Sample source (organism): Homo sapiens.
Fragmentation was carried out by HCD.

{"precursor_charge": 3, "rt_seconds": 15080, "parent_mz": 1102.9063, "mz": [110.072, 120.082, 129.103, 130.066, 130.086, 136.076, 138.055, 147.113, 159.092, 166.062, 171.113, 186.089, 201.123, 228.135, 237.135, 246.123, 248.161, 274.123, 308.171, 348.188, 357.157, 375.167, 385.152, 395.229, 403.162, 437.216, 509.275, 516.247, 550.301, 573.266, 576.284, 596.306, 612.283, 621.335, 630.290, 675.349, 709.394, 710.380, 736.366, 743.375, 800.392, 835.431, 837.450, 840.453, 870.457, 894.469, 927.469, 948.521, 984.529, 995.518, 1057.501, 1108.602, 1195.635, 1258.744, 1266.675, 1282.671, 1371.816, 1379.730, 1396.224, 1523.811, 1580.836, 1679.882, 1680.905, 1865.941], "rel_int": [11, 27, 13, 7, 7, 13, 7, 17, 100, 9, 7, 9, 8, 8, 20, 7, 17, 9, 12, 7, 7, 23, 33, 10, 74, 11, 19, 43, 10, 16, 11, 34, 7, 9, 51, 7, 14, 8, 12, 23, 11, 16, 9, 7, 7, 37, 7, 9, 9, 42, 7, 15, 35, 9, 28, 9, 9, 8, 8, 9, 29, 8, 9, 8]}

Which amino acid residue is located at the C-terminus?
Lysine, K.

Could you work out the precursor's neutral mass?
3305.697 Da, calculated as (m/z − 1.00728) × 3.

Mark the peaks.
147.11: y1 | 248.16: y2 | 395.23: y3 | 509.28: y4 | 596.31: y5 | 709.39: y6 | 837.45: y7 | 894.47: y8 | 995.52: y9 | 1108.60: y10 | 1195.64: y11 | 1266.68: y12 | 1523.81: y15 | 1580.84: y16 | 840.45: y17(2+) | 1282.67: y27(2+) | 1396.22: y30(2+) | 403.16: b3 | 516.25: b4 | 573.27: b5 | 630.29: b6 | 743.38: b7 | 800.39: b8 | 129.10: y1-18 | 130.09: y1-17 | 385.15: b3-18 | 612.28: b6-18 | 375.17: a3 | 171.11: int(LG) | 186.09: int(GQ) | 201.12: int(SL) | 228.14: int(QV) | 120.08: imm F | 159.09: imm W

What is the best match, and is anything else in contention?
* (ac)-SSWLGGLGSGLGQSLGQVGGSLASLTGQISNFTK 99%